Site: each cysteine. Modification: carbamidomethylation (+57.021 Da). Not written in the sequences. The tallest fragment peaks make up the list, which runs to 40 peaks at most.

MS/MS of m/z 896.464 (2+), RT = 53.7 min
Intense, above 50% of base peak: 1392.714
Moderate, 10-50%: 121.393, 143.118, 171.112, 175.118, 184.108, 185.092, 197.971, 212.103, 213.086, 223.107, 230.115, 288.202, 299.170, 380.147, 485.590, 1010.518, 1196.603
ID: GLQTPVWTEYESILR
Certainty: almost certain
Share of listed intensity explained: 67%
Bond coverage: 7 of 14
Protein: Fucose mutarotase (FUOM, A2VDF0)
Taxon: Homo sapiens
Observed mass: 1790.913 Da
What each peak is: {"143.118": "a2", "171.112": "b2", "175.118": "y1", "288.202": "y2", "299.170": "b3", "380.147": "YES internal", "1010.518": "y8", "1196.603": "y9", "1392.714": "y11"}

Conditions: Sample origin: Homo sapiens. Protease: trypsin. Which instrument and fragmentation? Q Exactive and HCD.